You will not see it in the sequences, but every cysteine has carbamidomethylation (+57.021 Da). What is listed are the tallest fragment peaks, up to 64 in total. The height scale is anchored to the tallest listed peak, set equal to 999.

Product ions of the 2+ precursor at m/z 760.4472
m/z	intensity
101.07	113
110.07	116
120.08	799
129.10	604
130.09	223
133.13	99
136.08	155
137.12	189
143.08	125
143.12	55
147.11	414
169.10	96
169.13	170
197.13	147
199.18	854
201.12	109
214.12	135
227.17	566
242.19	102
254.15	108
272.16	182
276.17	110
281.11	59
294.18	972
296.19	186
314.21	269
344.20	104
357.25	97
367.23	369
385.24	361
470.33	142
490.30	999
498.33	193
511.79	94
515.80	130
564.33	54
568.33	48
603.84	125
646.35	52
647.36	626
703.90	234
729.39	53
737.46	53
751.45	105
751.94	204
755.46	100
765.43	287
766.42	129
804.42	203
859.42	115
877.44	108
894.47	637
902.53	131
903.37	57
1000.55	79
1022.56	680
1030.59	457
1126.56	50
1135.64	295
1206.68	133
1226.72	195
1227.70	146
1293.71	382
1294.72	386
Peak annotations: 147.11 is y1 +K | 294.18 is y2 +F | 490.30 is y4 +PV | 765.43 is y6 +FQ | 894.47 is y7 +E | 1022.56 is y8 +K | 511.79 is y8^2 | 1135.64 is y9 +L | 568.33 is y9^2 | 1206.68 is y10 +A | 603.84 is y10^2 | 1293.71 is y11 +S | 647.36 is y11^2 | 703.90 is y12^2 +L | 227.17 is b2 +LL | 314.21 is b3 +S | 385.24 is b4 +A | 498.33 is b5 +L | 755.46 is b7 +KE | 902.53 is b8 +F | 1030.59 is b9 +Q | 515.80 is b9^2 | 564.33 is b10^2 +P | 1226.72 is b11 +V | 129.10 is y1-H2O | 130.09 is y1-NH3 | 276.17 is y2-H2O | 877.44 is y7-NH3 | 296.19 is b3-H2O | 367.23 is b4-H2O | 737.46 is b7-H2O | 199.18 is a2 | 357.25 is a4 | 470.33 is a5 | 751.45 is p-H2O^2 | 751.94 is p-NH3^2 | 169.13 is internal-PV-CO | 197.13 is internal-PV | 201.12 is internal-LS | 242.19 is internal-LK | 254.15 is internal-LSA-H2O | 272.16 is internal-LSA | 344.20 is internal-PVF | 101.07 is immonium Q | 120.08 is immonium F | 1294.72 is y11 M+1
Possible sequences: {"LLSALKEFQPVFK": "almost certain, 99%"}
Mods: none; Monoisotopic mass: 1518.8810 Da; Error: -0.8 ppm; Bond coverage: 12 of 12; Protein match: HEAT repeat-containing protein 3 (HEATR3, Q7Z4Q2); Observed mass: 1518.880 Da

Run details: Taxonomy: Homo sapiens. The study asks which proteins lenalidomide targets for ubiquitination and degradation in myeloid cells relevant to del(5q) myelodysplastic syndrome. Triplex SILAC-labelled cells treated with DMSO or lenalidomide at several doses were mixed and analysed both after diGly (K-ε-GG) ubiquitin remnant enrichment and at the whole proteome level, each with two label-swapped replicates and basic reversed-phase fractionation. Protein cleavage by trypsin. Which fragmentation method? HCD.